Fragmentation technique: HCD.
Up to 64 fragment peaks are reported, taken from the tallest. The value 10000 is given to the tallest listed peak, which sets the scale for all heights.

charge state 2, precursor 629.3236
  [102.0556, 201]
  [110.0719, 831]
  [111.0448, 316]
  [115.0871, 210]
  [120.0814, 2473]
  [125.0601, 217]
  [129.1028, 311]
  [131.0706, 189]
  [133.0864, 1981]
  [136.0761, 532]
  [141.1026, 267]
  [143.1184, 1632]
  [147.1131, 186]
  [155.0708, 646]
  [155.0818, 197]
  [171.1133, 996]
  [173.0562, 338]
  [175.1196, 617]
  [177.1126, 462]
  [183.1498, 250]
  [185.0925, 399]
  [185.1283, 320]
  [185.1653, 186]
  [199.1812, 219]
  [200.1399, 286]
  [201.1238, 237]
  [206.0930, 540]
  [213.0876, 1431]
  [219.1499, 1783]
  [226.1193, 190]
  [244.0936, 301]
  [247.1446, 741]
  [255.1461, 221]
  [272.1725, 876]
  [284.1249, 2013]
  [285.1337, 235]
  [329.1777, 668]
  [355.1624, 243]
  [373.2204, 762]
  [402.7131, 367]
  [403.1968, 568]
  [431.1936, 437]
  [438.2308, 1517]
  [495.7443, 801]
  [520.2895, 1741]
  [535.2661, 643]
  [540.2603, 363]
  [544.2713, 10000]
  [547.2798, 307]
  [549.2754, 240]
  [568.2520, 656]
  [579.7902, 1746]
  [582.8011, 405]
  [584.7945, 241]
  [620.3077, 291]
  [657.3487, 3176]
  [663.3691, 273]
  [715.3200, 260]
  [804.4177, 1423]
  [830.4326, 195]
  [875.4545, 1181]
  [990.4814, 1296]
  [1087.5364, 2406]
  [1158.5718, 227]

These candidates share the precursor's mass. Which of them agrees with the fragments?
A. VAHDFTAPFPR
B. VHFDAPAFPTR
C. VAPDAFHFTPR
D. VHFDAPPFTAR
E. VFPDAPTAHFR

VAPDAFHFTPR (C).

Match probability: 99%
What each peak is: 544.2713 y(9)^2+, 657.3487 y(5), 120.0814 imm(F), 1087.5364 y(9), 284.1249 internal APD, 579.7902 y(10)^2+, 520.2895 y(4), 143.1184 a(2), 438.2308 y(7)^2+, 213.0876 internal PD, 804.4177 y(6), 990.4814 y(8), 875.4545 y(7), 171.1133 b(2), 272.1725 y(2), 110.0719 imm(H), 495.7443 y(8)^2+, 373.2204 y(3), 329.1777 y(5)^2+, 568.2520 internal PDAFH, 535.2661 y(9)-H2O^2+, 175.1196 y(1), 431.1936 internal PDAF, 185.0925 internal PD-CO, 402.7131 y(6)^2+, 715.3200 internal PDAFHF, 355.1624 internal APDA, 285.1337 internal FH, 1158.5718 y(10), 255.1461 y(2)-NH3